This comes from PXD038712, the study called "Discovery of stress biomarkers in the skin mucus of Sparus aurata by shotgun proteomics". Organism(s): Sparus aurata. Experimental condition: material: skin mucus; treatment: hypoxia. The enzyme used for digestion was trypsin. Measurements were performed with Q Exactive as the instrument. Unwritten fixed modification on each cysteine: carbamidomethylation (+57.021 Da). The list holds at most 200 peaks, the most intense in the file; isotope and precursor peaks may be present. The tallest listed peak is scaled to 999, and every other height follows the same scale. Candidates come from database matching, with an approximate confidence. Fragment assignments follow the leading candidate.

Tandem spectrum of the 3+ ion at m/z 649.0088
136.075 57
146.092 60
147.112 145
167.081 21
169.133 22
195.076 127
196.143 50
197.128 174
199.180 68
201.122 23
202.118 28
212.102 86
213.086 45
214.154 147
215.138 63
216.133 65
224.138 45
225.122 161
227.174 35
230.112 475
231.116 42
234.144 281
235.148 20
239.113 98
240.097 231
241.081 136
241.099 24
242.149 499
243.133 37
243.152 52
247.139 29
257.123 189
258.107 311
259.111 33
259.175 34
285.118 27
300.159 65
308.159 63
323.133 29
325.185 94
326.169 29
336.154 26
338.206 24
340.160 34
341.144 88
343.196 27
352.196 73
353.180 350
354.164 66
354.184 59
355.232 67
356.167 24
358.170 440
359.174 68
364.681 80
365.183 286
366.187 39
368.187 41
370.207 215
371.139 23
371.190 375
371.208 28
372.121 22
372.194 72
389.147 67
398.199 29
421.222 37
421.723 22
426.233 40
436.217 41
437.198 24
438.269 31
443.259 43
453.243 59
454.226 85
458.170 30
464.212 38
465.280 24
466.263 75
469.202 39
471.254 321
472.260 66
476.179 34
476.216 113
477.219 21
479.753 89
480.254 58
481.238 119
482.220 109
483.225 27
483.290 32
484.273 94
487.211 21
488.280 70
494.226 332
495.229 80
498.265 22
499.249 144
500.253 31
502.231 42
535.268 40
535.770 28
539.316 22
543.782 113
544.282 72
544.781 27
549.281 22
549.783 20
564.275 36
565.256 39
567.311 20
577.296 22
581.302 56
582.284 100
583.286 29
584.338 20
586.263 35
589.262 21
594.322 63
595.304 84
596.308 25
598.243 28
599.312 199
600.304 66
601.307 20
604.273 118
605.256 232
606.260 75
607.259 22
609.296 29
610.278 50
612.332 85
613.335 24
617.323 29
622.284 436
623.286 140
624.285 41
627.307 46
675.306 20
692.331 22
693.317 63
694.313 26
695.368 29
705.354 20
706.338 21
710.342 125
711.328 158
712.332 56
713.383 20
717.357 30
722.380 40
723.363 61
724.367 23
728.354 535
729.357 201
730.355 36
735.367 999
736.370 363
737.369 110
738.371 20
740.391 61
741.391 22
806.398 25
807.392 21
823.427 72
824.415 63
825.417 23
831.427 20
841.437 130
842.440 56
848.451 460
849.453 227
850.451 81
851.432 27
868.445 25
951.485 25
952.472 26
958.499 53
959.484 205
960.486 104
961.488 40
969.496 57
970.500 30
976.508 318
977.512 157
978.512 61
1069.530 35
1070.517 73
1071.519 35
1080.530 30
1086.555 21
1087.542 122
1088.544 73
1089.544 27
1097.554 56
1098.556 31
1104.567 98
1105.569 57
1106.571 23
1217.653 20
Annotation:
147.112 y1
234.144 y2
365.183 y3
494.226 y4
622.284 y5
735.367 y6
368.187 y6++
848.451 y7
976.508 y8
1104.567 y9
1217.653 y10
230.112 b2
358.170 b3
471.254 b4
599.312 b5
728.354 b6
841.437 b7
969.496 b8
1097.554 b9
216.133 y2-H2O
476.216 y4-H2O
604.273 y5-H2O
605.256 y5-NH3
717.357 y6-H2O
831.427 y7-NH3
958.499 y8-H2O
959.484 y8-NH3
479.753 y8-H2O++
1086.555 y9-H2O
1087.542 y9-NH3
543.782 y9-H2O++
212.102 b2-H2O
213.086 b2-NH3
340.160 b3-H2O
341.144 b3-NH3
453.243 b4-H2O
454.226 b4-NH3
581.302 b5-H2O
582.284 b5-NH3
710.342 b6-H2O
711.328 b6-NH3
823.427 b7-H2O
824.415 b7-NH3
951.485 b8-H2O
952.472 b8-NH3
1080.530 b9-NH3
202.118 a2
443.259 a4
199.180 II-CO internal
214.154 QL-CO internal
215.138 EL-CO internal
225.122 EL-H2O internal
227.174 II internal
240.097 QE-H2O internal
242.149 QL internal
243.133 EL internal
257.123 QQ internal
258.107 QE internal
353.180 LQE-H2O internal
355.232 QII internal
370.207 QQL internal
371.139 QEM-H2O internal
371.190 LQE internal
389.147 QEM internal
476.179 QEMS internal
483.290 LQQI internal
484.273 LQEL internal
498.265 QQLQ internal
499.249 QLQE internal
502.231 IQEM internal
231.116 b2 isotope
235.148 y2 isotope
241.099 QE-H2O internal isotope
243.152 QL internal isotope
259.111 QE internal isotope
354.184 LQE-H2O internal isotope
359.174 b3 isotope
366.187 y3 isotope
371.208 QQL internal isotope
372.194 LQE internal isotope
472.260 b4 isotope
477.219 y4-H2O isotope
480.254 y8-H2O++ isotope
495.229 y4 isotope
500.253 QLQE internal isotope
544.282 y9-H2O++ isotope
544.781 y9-H2O++ 2nd isotope
583.286 b5-NH3 isotope
606.260 y5-NH3 isotope
607.259 y5-NH3 2nd isotope
623.286 y5 isotope
624.285 y5 2nd isotope
712.332 b6-NH3 isotope
729.357 b6 isotope
730.355 b6 2nd isotope
736.370 y6 isotope
737.369 y6 2nd isotope
738.371 y6 3rd isotope
825.417 b7-NH3 isotope
842.440 b7 isotope
849.453 y7 isotope
850.451 y7 2nd isotope
960.486 y8-NH3 isotope
961.488 y8-NH3 2nd isotope
970.500 b8 isotope
977.512 y8 isotope
978.512 y8 2nd isotope
1088.544 y9-NH3 isotope
1089.544 y9-NH3 2nd isotope
1098.556 b9 isotope
1105.569 y9 isotope
1106.571 y9 2nd isotope
Assignment: TQQLQELQQIIQEMSK [99%]
Calculated monoisotopic mass: 1943.9986 Da | Precursor mass error: +3.1 ppm | Explained intensity: 78% | Cleavages seen: 14 of 15 | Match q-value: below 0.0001 | Taxon: Sparus aurata | Measured neutral mass: 1944.005 Da | Stretches of unproven order: T1-Q2